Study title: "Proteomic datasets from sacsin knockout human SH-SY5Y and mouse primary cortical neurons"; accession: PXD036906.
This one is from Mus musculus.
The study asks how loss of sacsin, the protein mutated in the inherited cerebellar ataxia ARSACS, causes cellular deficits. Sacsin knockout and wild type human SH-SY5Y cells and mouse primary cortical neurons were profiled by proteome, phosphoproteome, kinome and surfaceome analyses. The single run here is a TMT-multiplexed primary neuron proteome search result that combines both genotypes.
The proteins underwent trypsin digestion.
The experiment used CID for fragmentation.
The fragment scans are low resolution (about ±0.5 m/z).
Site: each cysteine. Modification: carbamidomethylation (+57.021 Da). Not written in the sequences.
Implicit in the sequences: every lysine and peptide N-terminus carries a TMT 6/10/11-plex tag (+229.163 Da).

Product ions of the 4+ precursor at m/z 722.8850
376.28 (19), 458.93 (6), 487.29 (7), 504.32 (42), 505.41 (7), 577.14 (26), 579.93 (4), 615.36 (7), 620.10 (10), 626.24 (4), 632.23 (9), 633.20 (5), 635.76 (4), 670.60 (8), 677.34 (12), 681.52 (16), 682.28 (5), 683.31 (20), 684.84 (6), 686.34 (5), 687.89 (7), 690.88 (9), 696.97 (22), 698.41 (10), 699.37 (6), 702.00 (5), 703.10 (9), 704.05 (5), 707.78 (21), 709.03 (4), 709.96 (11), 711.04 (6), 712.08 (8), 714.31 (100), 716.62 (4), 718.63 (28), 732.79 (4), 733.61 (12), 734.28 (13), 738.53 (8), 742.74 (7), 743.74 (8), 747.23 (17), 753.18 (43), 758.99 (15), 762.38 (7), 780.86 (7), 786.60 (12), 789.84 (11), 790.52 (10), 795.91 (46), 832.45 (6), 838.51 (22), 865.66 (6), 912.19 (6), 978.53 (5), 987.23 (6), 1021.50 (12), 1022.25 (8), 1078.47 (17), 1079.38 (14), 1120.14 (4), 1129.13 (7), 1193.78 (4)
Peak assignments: 376.28 -> y1 +K; 504.32 -> y2 +Q; 632.23 -> y3 +Q; 733.61 -> y4 +T; 987.23 -> y14^2+; 458.93 -> b5^2+; 579.93 -> b7^2+ +NQ; 577.14 -> b11^3+; 620.10 -> b12^3+ +E; 1021.50 -> b14^2+ +LA; 681.52 -> b14^3+; 1078.47 -> b15^2+ +N; 1129.13 -> b16^2+ +T; 753.18 -> b16^3+; 795.91 -> b17^3+ +Q; 838.51 -> b18^3+ +Q; 487.29 -> y2-17; 615.36 -> y3-17; 718.63 -> precursor-18^4+; 505.41 -> y2 13C; 633.20 -> y3 13C
Hits:
- RLCQENQWLRDELANTQQK [0.99]
Elemental formula: C117[13C]8H204N36[15N]2O38S | Calculated monoisotopic mass: 2887.5129 Da | Error: -0.7 ppm | Matched intensity: 43% | From protein: Kinesin light chain 1 (Klc1, O88447) | Species: Mus musculus | Measured neutral mass: 2887.511 Da